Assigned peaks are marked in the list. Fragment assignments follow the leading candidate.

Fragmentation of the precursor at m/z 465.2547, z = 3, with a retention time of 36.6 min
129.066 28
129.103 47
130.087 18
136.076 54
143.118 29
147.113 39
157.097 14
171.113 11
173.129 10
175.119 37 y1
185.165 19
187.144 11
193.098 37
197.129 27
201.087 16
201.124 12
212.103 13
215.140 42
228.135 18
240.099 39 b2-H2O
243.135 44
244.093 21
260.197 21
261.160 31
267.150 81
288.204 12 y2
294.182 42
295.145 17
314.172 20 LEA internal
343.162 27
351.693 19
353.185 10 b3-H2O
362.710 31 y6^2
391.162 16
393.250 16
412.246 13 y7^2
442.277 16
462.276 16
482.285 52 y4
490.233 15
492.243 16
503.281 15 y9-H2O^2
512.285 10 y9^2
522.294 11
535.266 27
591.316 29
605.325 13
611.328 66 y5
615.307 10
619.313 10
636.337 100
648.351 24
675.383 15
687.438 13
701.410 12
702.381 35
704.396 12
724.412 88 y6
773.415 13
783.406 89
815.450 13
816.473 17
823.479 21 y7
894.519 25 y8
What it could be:
- EQLEAVLEGHLR: 99%
Chemical formula: C60H100N18O20 | Monoisotopic mass: 1392.7361 Da | Precursor error: +4.4 ppm | Bonds covered: 8 of 11 | Precursor neutral mass: 1392.742 Da

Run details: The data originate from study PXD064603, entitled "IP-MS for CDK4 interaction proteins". The sample comes from Homo sapiens. Recorded for this sample: strain: HEK-293T; material: cells; genotype: Flag-CDK4 overexpression; treatment: anti-Flag immunoprecipitation; time: 48 h after transfection; extract: Flag M2-agarose pull-down, SDS-PAGE. The protein sample was treated with trypsin for digestion. Fragmentation by HCD; spectra measured on Orbitrap Fusion Lumos.